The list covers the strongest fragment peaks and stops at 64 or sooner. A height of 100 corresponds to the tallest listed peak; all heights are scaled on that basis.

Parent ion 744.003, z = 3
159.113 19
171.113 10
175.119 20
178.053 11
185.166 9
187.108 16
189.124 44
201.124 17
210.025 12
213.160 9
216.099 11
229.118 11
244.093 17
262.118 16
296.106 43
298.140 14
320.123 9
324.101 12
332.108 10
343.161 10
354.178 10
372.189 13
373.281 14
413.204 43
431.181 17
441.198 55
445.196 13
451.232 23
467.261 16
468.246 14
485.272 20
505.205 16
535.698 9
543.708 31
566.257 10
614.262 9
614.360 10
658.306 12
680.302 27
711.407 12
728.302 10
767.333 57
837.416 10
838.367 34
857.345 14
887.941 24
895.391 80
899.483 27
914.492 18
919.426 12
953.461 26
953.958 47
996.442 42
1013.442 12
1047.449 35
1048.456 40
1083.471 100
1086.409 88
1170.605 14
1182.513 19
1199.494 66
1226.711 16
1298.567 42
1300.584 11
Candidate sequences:
- VSEDINFNEVSTGASNDFER, probability 0.99
PTMs: none; Formula: C93H140N26O38; Calculated monoisotopic mass: 2228.9822 Da; Intensity explained: 39%; Order taken from the database: V1-S2, E3-D4, I5-N6, F7-N8, F18-E19
Peak labels: 159.113 (a2), 175.119 (y1), 187.108 (b2), 216.099 (internal GAS), 298.140 (b3-H2O), 332.108 (internal SED), 343.161 (internal DIN), 431.181 (b4), 445.196 (internal SEDI), 451.232 (y3), 505.205 (internal NFNE), 566.257 (y4), 658.306 (b6), 680.302 (y5), 767.333 (y6), 838.367 (y7), 895.391 (y8), 919.426 (b8), 996.442 (y9), 1013.442 (y18-H2O 2+), 1048.456 (b9), 1083.471 (y10)

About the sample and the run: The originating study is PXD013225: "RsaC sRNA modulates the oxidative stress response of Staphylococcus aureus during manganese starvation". This one is from Staphylococcus aureus. The study examines how the atypical small RNA RsaC of Staphylococcus aureus controls the oxidative stress response, manganese import and nutritional immunity. Label-free proteomics compared cytoplasmic proteins of tested strains grown for 6 h in BHI or in manganese-depleted (chelex-treated) BHI with or without added MnCl2. Experimental condition: material: cytoplasmic proteins; method: label-free nanoLC-MS/MS. Proteolysis: trypsin.